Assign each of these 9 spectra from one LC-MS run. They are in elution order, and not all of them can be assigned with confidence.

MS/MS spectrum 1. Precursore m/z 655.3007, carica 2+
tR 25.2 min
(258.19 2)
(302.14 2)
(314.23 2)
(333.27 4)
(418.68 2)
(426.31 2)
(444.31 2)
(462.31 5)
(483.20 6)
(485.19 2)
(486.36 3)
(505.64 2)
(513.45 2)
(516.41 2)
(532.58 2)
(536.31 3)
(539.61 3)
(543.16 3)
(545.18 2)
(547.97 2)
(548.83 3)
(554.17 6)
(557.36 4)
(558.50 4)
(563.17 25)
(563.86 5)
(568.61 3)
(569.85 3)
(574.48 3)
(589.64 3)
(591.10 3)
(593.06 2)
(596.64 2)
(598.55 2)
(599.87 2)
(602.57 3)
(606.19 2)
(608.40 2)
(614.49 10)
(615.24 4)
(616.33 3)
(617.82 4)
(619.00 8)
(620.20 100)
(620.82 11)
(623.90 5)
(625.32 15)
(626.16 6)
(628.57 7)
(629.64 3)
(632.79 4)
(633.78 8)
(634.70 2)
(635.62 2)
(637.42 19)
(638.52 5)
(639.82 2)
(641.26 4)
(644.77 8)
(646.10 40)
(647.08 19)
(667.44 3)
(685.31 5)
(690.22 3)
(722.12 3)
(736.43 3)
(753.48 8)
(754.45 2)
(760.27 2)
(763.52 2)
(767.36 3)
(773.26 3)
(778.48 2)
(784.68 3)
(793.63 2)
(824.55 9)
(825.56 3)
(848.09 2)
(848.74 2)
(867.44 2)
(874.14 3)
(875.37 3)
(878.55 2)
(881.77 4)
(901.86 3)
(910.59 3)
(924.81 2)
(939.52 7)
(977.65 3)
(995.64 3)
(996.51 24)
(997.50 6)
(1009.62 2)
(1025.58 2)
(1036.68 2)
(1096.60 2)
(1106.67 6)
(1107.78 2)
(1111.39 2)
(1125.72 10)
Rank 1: ALEGDAQYEEK[+57.0215]
Confidence in the match: 30%
Other possibilities: ALEGDAQYEE[+57.0215]K, probability 30%; ALEGDAQYE[+57.0215]EK, probability 10%
Same sequence; the site is what is uncertain.
Neutral mass: 1308.587 Da
Peaks accounted for under the best match:
| m/z | ion |
|---|---|
| 333.27 | y2+ +EK[+57.0215] |
| 462.31 | y3+ +E |
| 625.32 | y4+ +Y |
| 753.48 | y5+ +Q |
| 824.55 | y6+ +A |
| 939.52 | y7+ +D |
| 996.51 | y8+ +G |
| 1125.72 | y9+ +E |
| 563.17 | y9++ |
| 620.20 | y10++ +L |
| 314.23 | b3+ +ALE |
| 486.36 | b5+ +GD |
| 557.36 | b6+ +A |
| 977.65 | b9+ +QYE |
| 1106.67 | b10+ +E |
| 444.31 | y3-H2O+ |
| 736.43 | y5-NH3+ |
| 667.44 | b7-H2O+ |
| 646.10 | prec-H2O++ |
| 626.16 | y4+ M+1 |
| 754.45 | y5+ M+1 |
| 825.56 | y6+ M+1 |
| 997.50 | y8+ M+1 |
| 1107.78 | b10+ M+1 |

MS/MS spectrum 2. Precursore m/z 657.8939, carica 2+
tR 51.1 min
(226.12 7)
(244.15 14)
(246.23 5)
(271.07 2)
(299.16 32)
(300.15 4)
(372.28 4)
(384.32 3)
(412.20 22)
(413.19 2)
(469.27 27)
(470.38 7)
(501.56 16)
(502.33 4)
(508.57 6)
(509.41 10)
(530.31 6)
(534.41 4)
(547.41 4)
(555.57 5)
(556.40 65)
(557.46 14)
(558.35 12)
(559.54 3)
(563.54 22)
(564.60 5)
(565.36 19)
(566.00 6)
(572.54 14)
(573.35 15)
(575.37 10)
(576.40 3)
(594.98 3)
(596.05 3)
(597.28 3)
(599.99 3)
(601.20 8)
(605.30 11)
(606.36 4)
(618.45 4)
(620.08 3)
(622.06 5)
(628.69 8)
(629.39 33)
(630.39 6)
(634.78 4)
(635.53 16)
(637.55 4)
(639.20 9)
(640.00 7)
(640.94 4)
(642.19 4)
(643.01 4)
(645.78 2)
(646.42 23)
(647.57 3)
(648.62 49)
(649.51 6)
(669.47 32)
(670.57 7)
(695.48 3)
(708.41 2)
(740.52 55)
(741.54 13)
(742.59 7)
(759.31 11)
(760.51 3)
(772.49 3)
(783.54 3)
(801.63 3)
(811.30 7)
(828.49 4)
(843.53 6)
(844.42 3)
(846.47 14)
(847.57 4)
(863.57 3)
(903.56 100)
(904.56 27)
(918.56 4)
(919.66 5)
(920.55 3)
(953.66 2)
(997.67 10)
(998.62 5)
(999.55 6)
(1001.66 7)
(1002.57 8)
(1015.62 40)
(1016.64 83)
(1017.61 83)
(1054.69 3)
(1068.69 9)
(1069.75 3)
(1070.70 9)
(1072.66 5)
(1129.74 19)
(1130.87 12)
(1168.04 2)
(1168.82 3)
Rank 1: [+57.0215]-GAIIYAISPKPK
Confidence in the match: 55%
Other possibilities: nothing close
Neutral mass: 1313.773 Da
Peaks accounted for:
| m/z | ion |
|---|---|
| 244.15 | y2+ +PK |
| 372.28 | y3+ +K |
| 469.27 | y4+ +P |
| 556.40 | y5+ +S |
| 669.47 | y6+ +I |
| 740.52 | y7+ +A |
| 903.56 | y8+ +Y |
| 1016.64 | y9+ +I |
| 1129.74 | y10+ +I |
| 565.36 | y10++ |
| 601.20 | y11++ +A |
| 299.16 | b3+ +[+57.0215]-GAI |
| 412.20 | b4+ +I |
| 575.37 | b5+ +Y |
| 646.42 | b6+ +A |
| 846.47 | b8+ +IS |
| 1168.82 | b11+ +PKP |
| 828.49 | b8-H2O+ |
| 1054.69 | b10-NH3+ |
| 384.32 | a4+ |
| 547.41 | a5+ |
| 648.62 | prec-H2O++ |
| 413.19 | b4+ M+1 |
| 470.38 | y4+ M+1 |
| 557.46 | y5+ M+1 |
| 576.40 | b5+ M+1 |
| 647.57 | b6+ M+1 |
| 670.57 | y6+ M+1 |
| 741.54 | y7+ M+1 |
| 847.57 | b8+ M+1 |
| 904.56 | y8+ M+1 |
| 1130.87 | y10+ M+1 |

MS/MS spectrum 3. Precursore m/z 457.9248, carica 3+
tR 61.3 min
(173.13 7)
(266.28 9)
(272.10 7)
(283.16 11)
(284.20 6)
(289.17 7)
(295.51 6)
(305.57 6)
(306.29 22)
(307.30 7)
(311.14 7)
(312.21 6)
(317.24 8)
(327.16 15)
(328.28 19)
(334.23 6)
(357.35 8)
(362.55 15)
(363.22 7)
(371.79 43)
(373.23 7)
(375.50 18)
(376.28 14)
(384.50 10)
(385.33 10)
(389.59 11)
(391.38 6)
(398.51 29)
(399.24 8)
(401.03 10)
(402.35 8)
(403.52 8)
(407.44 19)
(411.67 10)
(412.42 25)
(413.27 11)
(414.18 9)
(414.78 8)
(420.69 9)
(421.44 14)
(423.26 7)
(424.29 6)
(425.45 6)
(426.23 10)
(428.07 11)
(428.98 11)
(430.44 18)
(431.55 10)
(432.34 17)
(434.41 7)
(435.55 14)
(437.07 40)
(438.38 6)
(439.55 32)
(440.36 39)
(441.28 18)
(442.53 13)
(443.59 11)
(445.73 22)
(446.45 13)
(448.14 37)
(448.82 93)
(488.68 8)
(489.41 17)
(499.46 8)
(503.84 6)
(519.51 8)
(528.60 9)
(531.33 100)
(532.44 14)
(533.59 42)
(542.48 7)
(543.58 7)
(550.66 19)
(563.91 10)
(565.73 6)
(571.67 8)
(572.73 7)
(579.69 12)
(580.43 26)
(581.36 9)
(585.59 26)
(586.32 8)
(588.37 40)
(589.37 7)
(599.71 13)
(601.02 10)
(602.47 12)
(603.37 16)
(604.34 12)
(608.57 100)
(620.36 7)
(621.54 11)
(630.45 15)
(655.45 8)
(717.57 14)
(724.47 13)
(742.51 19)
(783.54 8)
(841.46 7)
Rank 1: [+57.0215]-VDRLNSVVDAVK
Confidence in the match: 75%
Other possibilities: nothing close
Neutral mass: 1370.753 Da
Peaks accounted for:
| m/z | ion |
|---|---|
| 317.24 | y3+ +AVK |
| 432.34 | y4+ +D |
| 531.33 | y5+ +V |
| 630.45 | y6+ +V |
| 717.57 | y7+ +S |
| 608.57 | y11++ |
| 272.10 | b2+ +[+57.0215]-VD |
| 655.45 | b5+ +RLN |
| 328.28 | b5++ |
| 742.51 | b6+ +S |
| 371.79 | b6++ |
| 841.46 | b7+ +V |
| 421.44 | b7++ |
| 528.60 | b9++ +VD |
| 563.91 | b10++ +A |
| 532.44 | y5+ M+1 |

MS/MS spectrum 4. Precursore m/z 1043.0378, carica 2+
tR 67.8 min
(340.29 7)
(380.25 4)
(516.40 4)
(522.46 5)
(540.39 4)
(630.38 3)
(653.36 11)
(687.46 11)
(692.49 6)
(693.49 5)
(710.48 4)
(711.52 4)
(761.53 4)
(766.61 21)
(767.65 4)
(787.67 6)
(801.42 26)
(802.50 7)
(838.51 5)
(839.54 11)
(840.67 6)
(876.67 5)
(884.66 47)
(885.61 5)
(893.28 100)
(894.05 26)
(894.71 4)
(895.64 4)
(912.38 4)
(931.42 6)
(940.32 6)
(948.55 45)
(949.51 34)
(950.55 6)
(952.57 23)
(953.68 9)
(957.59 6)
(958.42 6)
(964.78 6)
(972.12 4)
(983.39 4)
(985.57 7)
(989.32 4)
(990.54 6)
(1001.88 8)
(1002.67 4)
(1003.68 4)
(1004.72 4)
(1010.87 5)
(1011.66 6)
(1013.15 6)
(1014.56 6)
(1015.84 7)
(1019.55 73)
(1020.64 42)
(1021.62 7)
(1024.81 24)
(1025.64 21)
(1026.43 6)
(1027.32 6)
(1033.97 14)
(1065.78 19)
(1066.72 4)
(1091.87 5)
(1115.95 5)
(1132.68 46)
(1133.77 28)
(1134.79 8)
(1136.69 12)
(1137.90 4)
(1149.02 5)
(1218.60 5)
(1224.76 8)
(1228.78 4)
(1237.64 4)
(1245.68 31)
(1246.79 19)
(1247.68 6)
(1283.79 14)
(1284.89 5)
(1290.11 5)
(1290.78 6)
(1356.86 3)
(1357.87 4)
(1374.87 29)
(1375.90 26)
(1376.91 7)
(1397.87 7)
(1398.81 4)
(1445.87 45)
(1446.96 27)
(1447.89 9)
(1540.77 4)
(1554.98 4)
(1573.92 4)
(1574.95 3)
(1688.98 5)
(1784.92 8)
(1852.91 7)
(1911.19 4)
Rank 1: GIEPNKAEIIAFNGNFHGR at M+1
Confidence in the match: 99%
Other possibilities: nothing close
Modifications: none | Share of listed intensity explained: 64% | Source protein: Ornithine aminotransferase 2 (rocD2, P60297) | Neutral mass: 2084.061 Da (M+1 peak)
Peaks accounted for:
| m/z | ion |
|---|---|
| 516.40 | y4+ |
| 630.38 | y5+ +N |
| 687.46 | y6+ +G |
| 801.42 | y7+ +N |
| 948.55 | y8+ +F |
| 1019.55 | y9+ +A |
| 1132.68 | y10+ +I |
| 1245.68 | y11+ +I |
| 1374.87 | y12+ +E |
| 1445.87 | y13+ +A |
| 1573.92 | y14+ +K |
| 787.67 | y14++ |
| 1784.92 | y16+ +PN |
| 893.28 | y16++ |
| 957.59 | y17++ +E |
| 710.48 | b7+ |
| 839.54 | b8+ +E |
| 952.57 | b9+ +I |
| 1065.78 | b10+ +I |
| 1136.69 | b11+ +A |
| 1283.79 | b12+ +F |
| 1397.87 | b13+ +N |
| 1852.91 | b17+ |
| 931.42 | y8-NH3+ |
| 1228.78 | y11-NH3+ |
| 1356.86 | y12-H2O+ |
| 692.49 | b7-H2O+ |
| 802.50 | y7+ M+1 |
| 840.67 | b8+ M+1 |
| 949.51 | y8+ M+1 |
| 953.68 | b9+ M+1 |
| 1020.64 | y9+ M+1 |
| 1066.72 | b10+ M+1 |
| 1133.77 | y10+ M+1 |
| 1246.79 | y11+ M+1 |
| 1284.89 | b12+ M+1 |
| 1375.90 | y12+ M+1 |
| 1398.81 | b13+ M+1 |
| 1446.96 | y13+ M+1 |
| 1574.95 | y14+ M+1 |

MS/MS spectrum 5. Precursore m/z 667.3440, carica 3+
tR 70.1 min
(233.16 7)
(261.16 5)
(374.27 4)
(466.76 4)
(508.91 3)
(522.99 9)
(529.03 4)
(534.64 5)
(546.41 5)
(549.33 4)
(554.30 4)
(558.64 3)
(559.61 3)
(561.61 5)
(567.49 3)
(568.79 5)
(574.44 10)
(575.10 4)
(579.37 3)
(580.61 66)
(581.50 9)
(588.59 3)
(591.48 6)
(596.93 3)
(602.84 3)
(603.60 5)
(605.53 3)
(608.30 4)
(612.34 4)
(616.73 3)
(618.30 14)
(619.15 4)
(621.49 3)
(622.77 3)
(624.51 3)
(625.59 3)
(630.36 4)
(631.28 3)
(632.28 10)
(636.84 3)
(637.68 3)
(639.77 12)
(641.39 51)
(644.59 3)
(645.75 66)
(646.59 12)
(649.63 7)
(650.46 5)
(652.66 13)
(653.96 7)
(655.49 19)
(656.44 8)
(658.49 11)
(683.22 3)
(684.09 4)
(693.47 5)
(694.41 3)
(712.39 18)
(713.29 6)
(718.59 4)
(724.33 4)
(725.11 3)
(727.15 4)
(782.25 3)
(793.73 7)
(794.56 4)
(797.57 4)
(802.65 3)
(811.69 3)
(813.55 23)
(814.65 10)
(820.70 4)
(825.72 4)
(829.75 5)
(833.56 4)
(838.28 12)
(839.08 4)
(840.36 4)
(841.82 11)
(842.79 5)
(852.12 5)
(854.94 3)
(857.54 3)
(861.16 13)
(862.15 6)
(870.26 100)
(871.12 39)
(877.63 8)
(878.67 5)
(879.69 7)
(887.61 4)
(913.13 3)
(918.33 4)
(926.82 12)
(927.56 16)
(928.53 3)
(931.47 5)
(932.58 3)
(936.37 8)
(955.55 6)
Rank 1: FIGPHLEHLDM[+15.9949]FGDKVK at M+1
Confidence in the match: 99%
Other possibilities: nothing close
Modifications: oxidation on M11 | Share of listed intensity explained: 33% | Source protein: Pyruvate carboxylase (pycA, A0A0H3JRU9) | Neutral mass: 1999.010 Da (M+1 peak)
Peaks accounted for:
| m/z | ion |
|---|---|
| 374.27 | y3+ +KVK |
| 546.41 | y5+ +GD |
| 693.47 | y6+ +F |
| 840.36 | y7+ +M[+15.9949] |
| 955.55 | y8+ +D |
| 841.82 | y14++ |
| 870.26 | y15++ +G |
| 261.16 | b2+ +FI |
| 931.47 | b8+ |
| 522.99 | b9++ +L |
| 813.55 | b14++ |
| 861.16 | y15-H2O++ |
| 580.61 | b10++ or y15+++ |
| 618.30 | y16+++ or b16+++ |
| 926.82 | y16++ or b16++ |
| 694.41 | y6+ M+1 |
| 932.58 | b8+ M+1 |

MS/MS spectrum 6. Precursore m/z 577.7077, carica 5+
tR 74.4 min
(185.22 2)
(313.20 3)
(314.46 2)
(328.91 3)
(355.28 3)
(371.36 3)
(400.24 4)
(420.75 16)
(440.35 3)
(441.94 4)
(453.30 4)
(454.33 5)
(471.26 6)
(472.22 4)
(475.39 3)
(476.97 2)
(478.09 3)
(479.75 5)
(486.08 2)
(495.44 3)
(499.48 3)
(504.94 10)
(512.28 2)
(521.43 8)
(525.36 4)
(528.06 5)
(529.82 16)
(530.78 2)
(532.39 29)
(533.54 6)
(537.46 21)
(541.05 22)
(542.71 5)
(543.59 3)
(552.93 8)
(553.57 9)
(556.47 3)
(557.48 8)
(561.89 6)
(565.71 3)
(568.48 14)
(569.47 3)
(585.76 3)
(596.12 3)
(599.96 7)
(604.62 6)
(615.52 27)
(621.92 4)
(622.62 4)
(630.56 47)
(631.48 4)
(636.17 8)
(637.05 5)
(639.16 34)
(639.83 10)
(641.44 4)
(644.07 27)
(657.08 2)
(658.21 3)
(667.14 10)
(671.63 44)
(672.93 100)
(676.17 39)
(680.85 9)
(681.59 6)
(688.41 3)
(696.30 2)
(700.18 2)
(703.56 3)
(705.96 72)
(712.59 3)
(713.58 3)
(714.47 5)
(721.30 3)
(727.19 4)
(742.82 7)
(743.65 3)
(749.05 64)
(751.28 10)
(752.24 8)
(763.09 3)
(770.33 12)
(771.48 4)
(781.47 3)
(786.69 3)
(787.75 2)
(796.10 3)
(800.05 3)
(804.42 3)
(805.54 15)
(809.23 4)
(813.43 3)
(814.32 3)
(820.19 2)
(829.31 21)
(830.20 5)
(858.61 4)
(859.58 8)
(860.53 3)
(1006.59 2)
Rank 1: ALQSAGLEVTAIRDVTPVPHN[+0.9840]GC[+57.0215]RPPK
Confidence in the match: 95%
Other possibilities: nothing close
Modifications: deamidation on N21 and carbamidomethylation on C23 | Share of listed intensity explained: 47% | Source protein: Small ribosomal subunit protein uS11 (rpsK, A6QJ67) | Neutral mass: 2883.502 Da
Peaks accounted for:
| m/z | ion |
|---|---|
| 714.47 | y6+ |
| 829.31 | y7+ +N[+0.9840] |
| 532.39 | y9++ +PH |
| 630.56 | y11++ +PV |
| 680.85 | y12++ +T |
| 615.52 | y16+++ |
| 639.16 | y17+++ +A |
| 672.93 | y18+++ +T |
| 705.96 | y19+++ +V |
| 749.05 | y20+++ +E |
| 805.54 | y22+++ +GL |
| 185.22 | b2+ +AL |
| 313.20 | b3+ +Q |
| 400.24 | b4+ +S |
| 471.26 | b5+ +A |
| 641.44 | b7+ +GL |
| 770.33 | b8+ +E |
| 771.48 | b8+ M+1 |
| 830.20 | y7+ M+1 |

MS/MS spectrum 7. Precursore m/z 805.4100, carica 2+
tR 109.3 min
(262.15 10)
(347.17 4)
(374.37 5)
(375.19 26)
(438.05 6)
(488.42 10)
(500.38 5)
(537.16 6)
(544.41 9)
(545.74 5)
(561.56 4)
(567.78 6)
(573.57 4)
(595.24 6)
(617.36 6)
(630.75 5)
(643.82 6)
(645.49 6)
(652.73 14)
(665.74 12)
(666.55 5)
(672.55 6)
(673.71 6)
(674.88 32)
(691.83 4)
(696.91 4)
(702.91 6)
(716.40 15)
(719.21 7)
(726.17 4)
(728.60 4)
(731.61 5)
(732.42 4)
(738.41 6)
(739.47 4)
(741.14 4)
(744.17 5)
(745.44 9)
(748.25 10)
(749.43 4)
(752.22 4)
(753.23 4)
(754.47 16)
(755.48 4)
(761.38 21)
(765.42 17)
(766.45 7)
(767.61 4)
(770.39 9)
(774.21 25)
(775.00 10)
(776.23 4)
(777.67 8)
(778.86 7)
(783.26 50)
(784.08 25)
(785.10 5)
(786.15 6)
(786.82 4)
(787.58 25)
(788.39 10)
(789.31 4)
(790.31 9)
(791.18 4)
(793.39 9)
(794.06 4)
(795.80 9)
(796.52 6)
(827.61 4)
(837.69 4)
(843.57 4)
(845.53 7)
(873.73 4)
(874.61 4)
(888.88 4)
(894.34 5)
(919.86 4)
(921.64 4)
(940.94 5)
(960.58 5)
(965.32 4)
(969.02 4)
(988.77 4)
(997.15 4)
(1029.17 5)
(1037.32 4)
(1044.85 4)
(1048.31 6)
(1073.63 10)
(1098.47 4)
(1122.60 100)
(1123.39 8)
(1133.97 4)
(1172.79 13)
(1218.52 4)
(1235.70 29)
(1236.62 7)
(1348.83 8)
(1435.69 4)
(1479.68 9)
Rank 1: [+57.0215]-FGILPETEYEINK
Confidence in the match: 65%
Other possibilities: nothing close
Neutral mass: 1608.805 Da
Peaks accounted for:
| m/z | ion |
|---|---|
| 374.37 | y3+ +INK |
| 1122.60 | y9+ |
| 1235.70 | y10+ +L |
| 1348.83 | y11+ +I |
| 674.88 | y11++ |
| 262.15 | b2+ +[+57.0215]-FG |
| 375.19 | b3+ +I |
| 488.42 | b4+ +L |
| 787.58 | a7+ |

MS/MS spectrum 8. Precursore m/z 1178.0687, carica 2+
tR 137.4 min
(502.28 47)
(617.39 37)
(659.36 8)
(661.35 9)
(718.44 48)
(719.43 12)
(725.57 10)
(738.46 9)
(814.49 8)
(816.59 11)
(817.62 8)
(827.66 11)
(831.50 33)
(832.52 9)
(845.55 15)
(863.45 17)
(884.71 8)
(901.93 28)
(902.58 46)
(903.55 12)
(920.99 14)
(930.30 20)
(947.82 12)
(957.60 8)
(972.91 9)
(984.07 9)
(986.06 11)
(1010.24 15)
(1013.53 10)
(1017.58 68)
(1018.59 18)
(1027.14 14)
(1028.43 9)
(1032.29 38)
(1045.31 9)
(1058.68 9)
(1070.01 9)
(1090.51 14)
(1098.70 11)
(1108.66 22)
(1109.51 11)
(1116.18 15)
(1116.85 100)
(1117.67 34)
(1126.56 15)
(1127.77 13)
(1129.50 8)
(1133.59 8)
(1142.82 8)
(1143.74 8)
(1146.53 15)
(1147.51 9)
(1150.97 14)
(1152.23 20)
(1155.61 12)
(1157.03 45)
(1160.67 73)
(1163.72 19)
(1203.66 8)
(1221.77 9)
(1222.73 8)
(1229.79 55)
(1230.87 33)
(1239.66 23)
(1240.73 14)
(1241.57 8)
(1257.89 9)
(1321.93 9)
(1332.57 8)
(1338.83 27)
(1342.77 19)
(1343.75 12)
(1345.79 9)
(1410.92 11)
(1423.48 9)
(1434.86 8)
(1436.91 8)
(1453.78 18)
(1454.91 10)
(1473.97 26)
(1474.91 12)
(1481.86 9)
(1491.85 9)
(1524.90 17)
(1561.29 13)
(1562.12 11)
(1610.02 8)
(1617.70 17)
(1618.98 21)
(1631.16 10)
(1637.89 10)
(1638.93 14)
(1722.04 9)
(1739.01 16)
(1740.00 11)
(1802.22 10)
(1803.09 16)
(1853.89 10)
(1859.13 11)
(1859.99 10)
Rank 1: YEGFGPSGSMLIVDALTN[+0.9840]NVNR
Confidence in the match: 70%
Other possibilities: YEGFGPSGSMLIVDALTNNVN[+0.9840]R, probability 15%; YEGFGPSGSMLIVDALTNN[+0.9840]VNR, probability 10%
Same sequence; the site is what is uncertain.
Source protein: Probable transcriptional regulatory protein NWMN_0638 (NWMN_0638, A6QEX8) | Neutral mass: 2354.123 Da
Peaks accounted for under the best match:
| m/z | ion |
|---|---|
| 502.28 | y4+ |
| 617.39 | y5+ +N[+0.9840] |
| 718.44 | y6+ +T |
| 831.50 | y7+ +L |
| 902.58 | y8+ +A |
| 1017.58 | y9+ +D |
| 1229.79 | y11+ +IV |
| 1342.77 | y12+ +L |
| 1473.97 | y13+ +M |
| 1859.13 | y18+ |
| 930.30 | y18++ |
| 1032.29 | y20++ +GF |
| 738.46 | b7+ |
| 1013.53 | b10+ +GSM |
| 1126.56 | b11+ +L |
| 1239.66 | b12+ +I |
| 1338.83 | b13+ +V |
| 1453.78 | b14+ +D |
| 1524.90 | b15+ +A |
| 1637.89 | b16+ +L |
| 1739.01 | b17+ +T |
| 1853.89 | b18+ +N[+0.9840] |
| 814.49 | y7-NH3+ |
| 884.71 | y8-H2O+ |
| 1108.66 | b11-H2O+ |
| 1610.02 | a16+ |
| 719.43 | y6+ M+1 |
| 832.52 | y7+ M+1 |
| 903.55 | y8+ M+1 |
| 1018.59 | y9+ M+1 |
| 1109.51 | b11-H2O+ M+1 |
| 1230.87 | y11+ M+1 |
| 1240.73 | b12+ M+1 |
| 1343.75 | y12+ M+1 |
| 1454.91 | b14+ M+1 |
| 1474.91 | y13+ M+1 |
| 1740.00 | b17+ M+1 |
| 1859.99 | y18+ M+1 |

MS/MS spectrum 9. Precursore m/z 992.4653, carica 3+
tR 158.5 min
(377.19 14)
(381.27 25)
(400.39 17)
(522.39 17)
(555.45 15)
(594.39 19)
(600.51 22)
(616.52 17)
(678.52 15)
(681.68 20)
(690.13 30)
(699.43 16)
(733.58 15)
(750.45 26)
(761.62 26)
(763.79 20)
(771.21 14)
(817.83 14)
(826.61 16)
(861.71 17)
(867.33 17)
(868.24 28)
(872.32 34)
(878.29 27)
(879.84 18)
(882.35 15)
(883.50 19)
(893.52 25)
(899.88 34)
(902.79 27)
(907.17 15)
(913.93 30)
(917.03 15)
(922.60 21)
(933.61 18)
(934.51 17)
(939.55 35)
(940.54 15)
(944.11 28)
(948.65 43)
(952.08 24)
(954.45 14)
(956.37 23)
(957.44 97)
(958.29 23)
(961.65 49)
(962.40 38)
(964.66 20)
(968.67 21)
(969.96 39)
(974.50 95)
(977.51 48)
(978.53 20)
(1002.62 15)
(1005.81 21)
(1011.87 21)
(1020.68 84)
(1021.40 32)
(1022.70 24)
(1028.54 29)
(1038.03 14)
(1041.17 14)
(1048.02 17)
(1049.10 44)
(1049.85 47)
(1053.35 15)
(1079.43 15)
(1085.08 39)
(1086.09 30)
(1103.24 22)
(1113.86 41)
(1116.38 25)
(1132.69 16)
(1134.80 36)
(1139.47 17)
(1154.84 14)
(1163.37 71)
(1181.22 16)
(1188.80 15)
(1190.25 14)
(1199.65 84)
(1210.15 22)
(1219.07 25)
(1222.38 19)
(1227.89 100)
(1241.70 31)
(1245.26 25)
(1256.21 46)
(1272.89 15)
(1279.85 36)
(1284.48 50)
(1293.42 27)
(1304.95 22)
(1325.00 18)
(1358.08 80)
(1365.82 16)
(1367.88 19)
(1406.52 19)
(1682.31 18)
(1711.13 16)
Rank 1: GFGFIEVEGENDVFVHFSAINQD[+57.0215]GYK
Confidence in the match: 50%
Other possibilities: GFGFIEVEGENDVFVHFSAINQDGYK[+57.0215], probability 10%; GFGFIEVEGEND[+57.0215]VFVHFSAINQDGYK, probability 5%
Same sequence; the site is what is uncertain.
Neutral mass: 2974.374 Da
Peaks accounted for under the best match:
| m/z | ion |
|---|---|
| 1199.65 | y10+ |
| 600.51 | y10++ |
| 956.37 | y16++ |
| 1020.68 | y17++ +E |
| 1049.10 | y18++ +G |
| 1113.86 | y19++ +E |
| 1163.37 | y20++ +V |
| 1227.89 | y21++ +E |
| 1284.48 | y22++ +I |
| 1358.08 | y23++ +F |
| 750.45 | b7+ |
| 771.21 | b14++ |
| 962.40 | b17++ +VHF |

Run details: Source species: Staphylococcus aureus subsp. aureus str. Newman. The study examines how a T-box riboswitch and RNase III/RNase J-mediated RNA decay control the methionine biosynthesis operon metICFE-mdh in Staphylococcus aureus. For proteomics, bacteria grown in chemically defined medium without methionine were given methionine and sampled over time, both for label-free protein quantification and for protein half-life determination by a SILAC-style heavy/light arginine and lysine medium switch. Recorded for this sample: strain: Newman; material: cells; medium: chemically defined medium without methionine; treatment: methionine addition after methionine deprivation; dose: 10 mM methionine; time: 60 min after methionine addition; method: Orbitrap Elite, label-free. Peptides were produced with trypsin as the protease. Note that fragmentation was by CID. Low-resolution MS/MS; allow 0.5 m/z on fragment masses.